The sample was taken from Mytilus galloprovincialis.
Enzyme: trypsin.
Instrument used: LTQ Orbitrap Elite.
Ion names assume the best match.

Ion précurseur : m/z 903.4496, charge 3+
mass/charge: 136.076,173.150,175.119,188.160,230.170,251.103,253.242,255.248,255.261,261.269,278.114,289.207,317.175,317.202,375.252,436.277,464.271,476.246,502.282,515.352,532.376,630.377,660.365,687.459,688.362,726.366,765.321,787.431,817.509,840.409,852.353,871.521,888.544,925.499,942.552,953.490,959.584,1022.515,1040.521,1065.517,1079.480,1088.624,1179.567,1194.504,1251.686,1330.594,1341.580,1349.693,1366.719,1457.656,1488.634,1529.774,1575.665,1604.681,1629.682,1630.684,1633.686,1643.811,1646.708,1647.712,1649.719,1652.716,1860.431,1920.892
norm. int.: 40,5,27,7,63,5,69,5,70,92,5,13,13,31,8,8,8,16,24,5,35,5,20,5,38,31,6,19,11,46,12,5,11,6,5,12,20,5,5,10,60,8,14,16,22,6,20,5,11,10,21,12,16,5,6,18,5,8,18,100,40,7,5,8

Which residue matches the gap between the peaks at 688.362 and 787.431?
The step is 99.069; valine (V) has residue mass 99.068 and matches it.

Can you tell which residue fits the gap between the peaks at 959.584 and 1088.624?
With a residue mass of 129.043, glutamate (E) matches the gap of 129.040.

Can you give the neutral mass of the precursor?
2707.327 Da, found by subtracting 1.00728 from the m/z and multiplying the difference by 3.

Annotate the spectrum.
230.170 = cleaved tag | 136.076 = Imm-Y | 688.362 = b4+ | 532.376 = y2+ | 317.202 = b1+ | 175.119 = y1+ | 502.282 = b3+ | 1251.686 = y9+ | 959.584 = y7+ | 660.365 = a4+ | 787.431 = b5+ | 1179.567 = b8+ | 289.207 = a1+ | 1529.774 = y11+ | 817.509 = y5+ | 888.544 = y6+ | 1366.719 = y10+ | 1457.656 = b10+ | 1065.517 = b7+ | 1088.624 = y8+ | 1643.811 = y12+ | 1349.693 = y10-NH3+ | 942.552 = y7-NH3+ | 630.377 = y3-NH3+ | 871.521 = y6-NH3+ | 515.352 = y2-NH3+

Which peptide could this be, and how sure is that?
(tmt)-SQGWVDYNYDYEAAGLDK(tmt)R
Chance of being right: 99%
Probably co-isolated: (tmt)-SFFDNISC(cam)EATER, 2+, precursor 902.92. Ions: 464.271 = b2+ | 476.246 = y4+ | 726.366 = b4+ | 765.321 = y6+ | 840.409 = b5+ | 852.353 = y7+ | 953.490 = b6+ | 1040.521 = b7+ | 1079.480 = y9+ | 1194.504 = y10+ | 1341.580 = y11+ | 1488.634 = y12+